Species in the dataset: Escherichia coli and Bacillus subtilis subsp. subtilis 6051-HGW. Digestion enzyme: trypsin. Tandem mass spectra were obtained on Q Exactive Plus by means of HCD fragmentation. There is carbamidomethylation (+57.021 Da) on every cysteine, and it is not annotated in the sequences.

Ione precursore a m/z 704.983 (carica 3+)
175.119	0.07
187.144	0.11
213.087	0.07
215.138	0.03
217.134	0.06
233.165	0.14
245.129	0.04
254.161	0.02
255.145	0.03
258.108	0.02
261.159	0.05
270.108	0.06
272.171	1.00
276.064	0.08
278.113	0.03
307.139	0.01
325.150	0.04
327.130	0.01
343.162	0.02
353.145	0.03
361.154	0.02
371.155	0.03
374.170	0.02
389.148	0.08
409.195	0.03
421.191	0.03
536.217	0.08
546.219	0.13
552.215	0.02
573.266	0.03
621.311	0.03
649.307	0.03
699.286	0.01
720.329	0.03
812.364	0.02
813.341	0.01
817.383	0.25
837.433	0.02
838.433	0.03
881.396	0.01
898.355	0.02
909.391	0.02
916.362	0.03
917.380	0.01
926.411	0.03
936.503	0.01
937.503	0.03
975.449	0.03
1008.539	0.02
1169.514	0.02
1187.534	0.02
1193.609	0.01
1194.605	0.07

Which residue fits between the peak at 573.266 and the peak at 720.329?
The peaks are 147.063 apart, matching phenylalanine (F) with residue mass 147.068.

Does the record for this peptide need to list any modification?
No, there is none to report.

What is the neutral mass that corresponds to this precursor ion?
Result 2111.927 Da; calc: (m/z − 1.00728) × 3.

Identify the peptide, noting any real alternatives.
FICDIYNPDGTPFEGDPR
P(correct): 99%

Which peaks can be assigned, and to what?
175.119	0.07 y1
187.144	0.11 n/a
213.087	0.07 PD internal
215.138	0.03 n/a
217.134	0.06 PF-28 internal
233.165	0.14 a2
245.129	0.04 PF internal
254.161	0.02 y2-18
255.145	0.03 y2-17
258.108	0.02 n/a
261.159	0.05 b2
270.108	0.06 PDG internal
272.171	1.00 y2
276.064	0.08 CD internal
278.113	0.03 YN internal
307.139	0.01 n/a
325.150	0.04 n/a
327.130	0.01 NPD internal
343.162	0.02 n/a
353.145	0.03 n/a
361.154	0.02 n/a
371.155	0.03 PDGT internal
374.170	0.02 PFE internal
389.148	0.08 ICD internal
409.195	0.03 y7^2
421.191	0.03 b3
536.217	0.08 b4
546.219	0.13 PFEGD internal
552.215	0.02 CDIY internal
573.266	0.03 y5
621.311	0.03 n/a
649.307	0.03 b5
699.286	0.01 n/a
720.329	0.03 y6
812.364	0.02 b6
813.341	0.01 n/a
817.383	0.25 y7
837.433	0.02 n/a
838.433	0.03 n/a
881.396	0.01 n/a
898.355	0.02 n/a
909.391	0.02 n/a
916.362	0.03 n/a
917.380	0.01 n/a
926.411	0.03 b7
936.503	0.01 n/a
937.503	0.03 n/a
975.449	0.03 y9
1008.539	0.02 n/a
1169.514	0.02 y11-18
1187.534	0.02 y11
1193.609	0.01 n/a
1194.605	0.07 n/a

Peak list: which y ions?
y1, y2, y5, y6, y7, y9 and y11.

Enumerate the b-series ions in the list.
b2, b3, b4, b5, b6 and b7.